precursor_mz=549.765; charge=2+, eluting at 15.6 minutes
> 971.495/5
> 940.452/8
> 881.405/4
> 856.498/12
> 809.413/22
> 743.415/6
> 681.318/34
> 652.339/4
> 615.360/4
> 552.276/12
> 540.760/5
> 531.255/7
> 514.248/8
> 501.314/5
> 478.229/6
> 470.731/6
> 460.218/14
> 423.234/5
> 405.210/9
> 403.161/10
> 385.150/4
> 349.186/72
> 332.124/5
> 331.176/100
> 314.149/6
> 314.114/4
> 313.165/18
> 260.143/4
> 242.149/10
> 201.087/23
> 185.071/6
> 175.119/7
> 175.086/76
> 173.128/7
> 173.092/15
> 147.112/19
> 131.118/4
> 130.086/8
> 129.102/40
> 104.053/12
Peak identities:
m/z 175.119: y1
m/z 423.234: y3
m/z 552.276: y4
m/z 681.318: y5
m/z 809.413: y6
m/z 405.210: y6^2
m/z 940.452: y7
m/z 470.731: y7^2
m/z 514.248: y8^2
m/z 540.760: p-H2O^2
m/z 104.053: imm. M
Putative peptide: ASMKEEFTR (confidence 99%)
Modifications: none
Chemical formula: C46H75N13O16S
Intensity explained: 20%
Backbone bonds with an ion: 7 of 8
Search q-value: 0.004
Taxon: Homo sapiens
Precursor neutral mass: 1097.515 Da
Termini: one end was not made by the enzyme
Order not shown by the fragments: F7-T8

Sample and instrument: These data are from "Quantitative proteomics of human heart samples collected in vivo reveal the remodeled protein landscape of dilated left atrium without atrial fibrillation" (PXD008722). The analysed material came from Homo sapiens. Conditions of this sample: material: right atrium biopsy; clinical group: mitral valve regurgitation; fraction: 3. Proteins were subjected to digestion with trypsin. Fragmentation was carried out by HCD, with Q Exactive as the instrument.